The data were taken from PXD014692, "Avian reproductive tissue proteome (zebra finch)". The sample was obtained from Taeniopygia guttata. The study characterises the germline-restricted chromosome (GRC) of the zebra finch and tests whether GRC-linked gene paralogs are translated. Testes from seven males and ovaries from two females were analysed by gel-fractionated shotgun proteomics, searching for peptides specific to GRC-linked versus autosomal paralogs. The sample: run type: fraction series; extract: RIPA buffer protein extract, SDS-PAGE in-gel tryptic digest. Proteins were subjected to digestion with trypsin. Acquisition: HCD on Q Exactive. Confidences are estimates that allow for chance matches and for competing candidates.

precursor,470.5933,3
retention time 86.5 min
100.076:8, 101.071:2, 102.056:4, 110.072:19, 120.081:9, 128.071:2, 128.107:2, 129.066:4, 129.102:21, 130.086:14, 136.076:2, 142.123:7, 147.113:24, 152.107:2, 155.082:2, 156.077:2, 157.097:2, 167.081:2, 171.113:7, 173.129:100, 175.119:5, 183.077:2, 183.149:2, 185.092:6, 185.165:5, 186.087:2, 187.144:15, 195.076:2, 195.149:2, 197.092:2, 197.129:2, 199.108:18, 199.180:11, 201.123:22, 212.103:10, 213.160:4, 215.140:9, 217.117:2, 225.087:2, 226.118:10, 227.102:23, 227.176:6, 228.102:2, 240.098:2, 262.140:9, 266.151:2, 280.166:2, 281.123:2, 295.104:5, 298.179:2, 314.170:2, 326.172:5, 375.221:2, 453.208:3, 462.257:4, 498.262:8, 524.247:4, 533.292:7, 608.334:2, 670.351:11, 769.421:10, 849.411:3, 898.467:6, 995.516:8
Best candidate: SLLTPEVHASLDK [confident, 99%]
PTMs: none
Formula: C62H104N16O21
Error: +1.3 ppm
Explained intensity: 73%
Observed mass: 1408.758 Da
Specificity: one end was not made by the enzyme
Order not fixed by the main ion series: S1-L2, L3-T4
Explained peaks: {"a2": 173.13, "y1": 147.11, "int. PE": 227.10, "b2": 201.12, "y1-H2O": 129.10, "imm. H": 110.07, "int. TP": 199.11, "int. LT-CO": 187.14, "y1-NH3": 130.09, "y6": 670.35, "int. LL-CO": 199.18, "y7": 769.42, "y2": 262.14, "int. LT": 215.14, "y9": 995.52, "y9^2": 498.26, "y5": 533.29, "int. TP-CO": 171.11, "y8": 898.47, "int. LL": 227.18, "int. PEV": 326.17, "y4": 462.26, "imm. E": 102.06, "int. LT-H2O": 197.13, "y3": 375.22}